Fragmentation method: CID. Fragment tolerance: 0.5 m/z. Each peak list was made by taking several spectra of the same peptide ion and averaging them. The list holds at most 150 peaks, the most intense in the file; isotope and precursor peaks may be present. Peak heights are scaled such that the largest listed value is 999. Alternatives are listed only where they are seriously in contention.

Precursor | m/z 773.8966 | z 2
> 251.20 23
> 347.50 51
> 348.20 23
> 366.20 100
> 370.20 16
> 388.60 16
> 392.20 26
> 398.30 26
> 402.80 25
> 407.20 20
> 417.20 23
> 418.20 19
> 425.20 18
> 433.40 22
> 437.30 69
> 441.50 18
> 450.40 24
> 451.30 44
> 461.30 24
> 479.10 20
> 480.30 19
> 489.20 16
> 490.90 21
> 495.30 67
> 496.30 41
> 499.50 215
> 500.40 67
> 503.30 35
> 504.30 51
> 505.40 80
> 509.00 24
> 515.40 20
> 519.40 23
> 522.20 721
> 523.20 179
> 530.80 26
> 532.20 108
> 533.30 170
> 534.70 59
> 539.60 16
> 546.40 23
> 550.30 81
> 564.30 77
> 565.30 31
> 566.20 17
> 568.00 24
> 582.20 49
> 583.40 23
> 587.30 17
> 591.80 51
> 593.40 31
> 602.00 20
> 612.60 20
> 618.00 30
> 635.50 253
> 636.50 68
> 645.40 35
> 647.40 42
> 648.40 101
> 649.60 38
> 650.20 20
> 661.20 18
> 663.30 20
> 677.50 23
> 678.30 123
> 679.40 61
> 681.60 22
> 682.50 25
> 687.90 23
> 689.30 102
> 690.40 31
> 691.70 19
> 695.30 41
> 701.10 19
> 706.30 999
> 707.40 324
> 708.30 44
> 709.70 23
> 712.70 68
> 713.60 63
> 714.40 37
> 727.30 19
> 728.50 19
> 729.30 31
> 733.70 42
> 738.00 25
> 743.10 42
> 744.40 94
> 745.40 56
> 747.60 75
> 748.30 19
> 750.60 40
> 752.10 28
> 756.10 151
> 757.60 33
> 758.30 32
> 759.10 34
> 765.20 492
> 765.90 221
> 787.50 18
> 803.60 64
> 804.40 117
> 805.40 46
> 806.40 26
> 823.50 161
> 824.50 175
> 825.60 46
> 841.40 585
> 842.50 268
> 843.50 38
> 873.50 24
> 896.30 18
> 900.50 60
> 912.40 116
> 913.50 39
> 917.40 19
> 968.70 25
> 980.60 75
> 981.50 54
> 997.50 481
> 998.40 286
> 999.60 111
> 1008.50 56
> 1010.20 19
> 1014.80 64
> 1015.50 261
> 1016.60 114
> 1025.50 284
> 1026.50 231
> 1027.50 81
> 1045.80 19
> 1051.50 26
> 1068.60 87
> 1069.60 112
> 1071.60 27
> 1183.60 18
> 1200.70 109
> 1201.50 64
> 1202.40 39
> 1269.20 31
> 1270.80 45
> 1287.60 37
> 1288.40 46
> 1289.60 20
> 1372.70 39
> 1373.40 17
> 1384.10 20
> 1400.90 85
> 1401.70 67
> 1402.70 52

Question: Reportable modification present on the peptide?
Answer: The answer is no.

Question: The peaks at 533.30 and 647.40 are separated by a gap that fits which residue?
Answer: The interval measures 114.10 and matches asparagine (N), residue mass 114.04.

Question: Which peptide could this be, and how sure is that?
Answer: RSYDIAPPNGESLK
Certainty: 0.99

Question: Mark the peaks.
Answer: 533.30 -> y5, 647.40 -> y6, 744.40 -> y7, 841.40 -> y8, 912.40 -> y9, 1025.50 -> y10, 407.20 -> b3, 522.20 -> b4, 706.30 -> b6, 900.50 -> b8, 1071.60 -> b10, 1287.60 -> b12, 1008.50 -> y10-NH3, 689.30 -> b6-NH3, 997.50 -> b9-NH3, 678.30 -> a6, 765.20 -> parent-H2O++, 523.20 -> b4 M+1, 690.40 -> b6-NH3 M+1, 707.40 -> b6 M+1, 745.40 -> y7 M+1, 842.50 -> y8 M+1, 913.50 -> y9 M+1, 998.40 -> b9-NH3 M+1, 1026.50 -> y10 M+1

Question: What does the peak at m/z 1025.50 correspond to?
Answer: The peak at m/z 1025.50 is y10: the last 10 residues (IAPPNGESLK), charge 1+.

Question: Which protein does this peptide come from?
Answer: Phosphoglycerate mutase (gpm1, P36623), residues 121 to 134.